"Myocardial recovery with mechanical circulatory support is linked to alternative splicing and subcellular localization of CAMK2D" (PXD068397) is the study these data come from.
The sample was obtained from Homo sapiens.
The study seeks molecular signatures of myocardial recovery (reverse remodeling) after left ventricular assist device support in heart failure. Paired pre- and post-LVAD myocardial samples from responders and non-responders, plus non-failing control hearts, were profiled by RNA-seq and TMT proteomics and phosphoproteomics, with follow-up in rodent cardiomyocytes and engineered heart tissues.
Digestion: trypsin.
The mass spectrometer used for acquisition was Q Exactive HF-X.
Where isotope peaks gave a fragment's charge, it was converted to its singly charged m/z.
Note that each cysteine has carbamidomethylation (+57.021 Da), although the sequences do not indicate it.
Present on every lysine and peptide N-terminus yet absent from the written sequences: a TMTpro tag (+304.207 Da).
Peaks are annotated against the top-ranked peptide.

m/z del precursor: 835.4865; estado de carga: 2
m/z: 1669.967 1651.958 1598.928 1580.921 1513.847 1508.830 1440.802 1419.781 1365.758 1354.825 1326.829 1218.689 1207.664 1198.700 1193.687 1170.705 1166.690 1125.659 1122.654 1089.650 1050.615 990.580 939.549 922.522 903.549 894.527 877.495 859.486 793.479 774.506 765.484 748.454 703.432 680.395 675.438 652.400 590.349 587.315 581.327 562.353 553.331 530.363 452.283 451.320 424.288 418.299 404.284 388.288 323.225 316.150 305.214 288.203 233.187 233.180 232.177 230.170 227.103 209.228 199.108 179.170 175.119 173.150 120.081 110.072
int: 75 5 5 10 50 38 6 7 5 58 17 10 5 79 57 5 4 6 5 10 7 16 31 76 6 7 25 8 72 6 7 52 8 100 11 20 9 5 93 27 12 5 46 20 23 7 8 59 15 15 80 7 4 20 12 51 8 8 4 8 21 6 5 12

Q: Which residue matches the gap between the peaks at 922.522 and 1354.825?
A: Measured gap 432.303 versus residue mass 432.302: a match to lysine (K) with a TMTpro tag.

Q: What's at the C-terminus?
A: A (alanine).

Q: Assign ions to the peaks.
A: 120.08 imm(F), 199.11 internal PQ(+0.98)-CO, 227.10 internal PQ(+0.98), 305.21 intact tag, 316.15 y3, 424.29 a1, 452.28 b1, 530.36 internal KP, 553.33 a2, 562.35 internal EK, 581.33 b2, 652.40 a3, 675.44 internal IEK, 680.40 b3, 748.45 y4, 765.48 a4, 774.51 internal VIEK, 793.48 b4, 859.49 y5-H2O, 877.50 y5, 894.53 a5, 922.52 b5, 990.58 y6, 1089.65 y7, 1218.69 y8, 1326.83 a6, 1354.83 b6, 1580.92 b8, 1669.97 precursor

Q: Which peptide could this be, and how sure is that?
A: FEVIEKPQ(+0.98)A
Probability correct: 0.98

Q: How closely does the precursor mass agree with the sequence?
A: The calculated m/z is 835.4865, so the error is 0.0 ppm.

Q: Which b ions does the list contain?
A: b1, b2, b3, b4, b5, b6 and b8.

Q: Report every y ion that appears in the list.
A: y3, y4, y5, y6, y7 and y8.

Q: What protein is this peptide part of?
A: ATP synthase peripheral stalk subunit F6, mitochondrial (ATP5PF, P18859), residues 100 to 108.